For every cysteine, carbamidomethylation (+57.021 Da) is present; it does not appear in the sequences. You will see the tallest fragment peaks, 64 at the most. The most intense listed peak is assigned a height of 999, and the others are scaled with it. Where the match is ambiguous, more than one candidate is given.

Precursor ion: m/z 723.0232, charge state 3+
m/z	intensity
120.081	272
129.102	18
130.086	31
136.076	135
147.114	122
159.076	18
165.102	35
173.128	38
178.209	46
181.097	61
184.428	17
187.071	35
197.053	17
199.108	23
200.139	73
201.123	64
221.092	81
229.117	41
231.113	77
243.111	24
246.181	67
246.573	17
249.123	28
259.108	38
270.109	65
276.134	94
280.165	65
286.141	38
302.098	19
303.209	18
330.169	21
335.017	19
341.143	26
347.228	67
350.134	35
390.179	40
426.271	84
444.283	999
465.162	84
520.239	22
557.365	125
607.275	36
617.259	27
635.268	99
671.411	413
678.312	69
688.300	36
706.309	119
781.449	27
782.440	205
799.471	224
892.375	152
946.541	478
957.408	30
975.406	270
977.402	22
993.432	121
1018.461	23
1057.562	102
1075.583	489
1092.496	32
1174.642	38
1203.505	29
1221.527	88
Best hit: YGEDGLAGETVEFQNLPTVK, very strong
Modified residues: none | Molecular formula: C96H147N23O34 | Calculated monoisotopic mass: 2166.0481 Da | Precursor error: -0.1 ppm | Intensity explained: 90% | Backbone bonds with an ion: 16 of 19 | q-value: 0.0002 | Measured neutral mass: 2166.048 Da
Explained peaks: 147.11 -> y1, 246.18 -> y2, 347.23 -> y3, 444.28 -> y4, 557.37 -> y5, 671.41 -> y6, 799.47 -> y7, 946.54 -> y8, 1075.58 -> y9, 1174.64 -> y10, 221.09 -> b2, 350.13 -> b3, 465.16 -> b4, 635.27 -> b6, 706.31 -> b7, 892.38 -> b9, 993.43 -> b10, 1092.50 -> b11, 1221.53 -> b12, 129.10 -> y1-H2O, 130.09 -> y1-NH3, 426.27 -> y4-H2O, 781.45 -> y7-H2O, 782.44 -> y7-NH3, 1057.56 -> y9-H2O, 617.26 -> b6-H2O, 688.30 -> b7-H2O, 975.41 -> b10-H2O, 1203.51 -> b12-H2O, 607.28 -> a6, 678.31 -> a7, 159.08 -> GE-CO internal, 173.13 -> TV-CO internal, 181.10 -> PT-H2O internal, 187.07 -> GE internal, 199.11 -> PT internal, 201.12 -> TV internal, 229.12 -> VE internal, 243.11 -> QN internal, 276.13 -> FQ internal, 286.14 -> DGL internal, 302.10 -> GED internal, 330.17 -> ETV internal, 390.18 -> FQN internal, 120.08 -> imm. F, 136.08 -> imm. Y

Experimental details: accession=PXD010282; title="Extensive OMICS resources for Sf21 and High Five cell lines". Species listed for the study: Spodoptera frugiperda and Trichoplusia ni. Protease for the digest: trypsin. Multiply charged fragments may be listed at their singly charged m/z, since the data were charge-deconvoluted.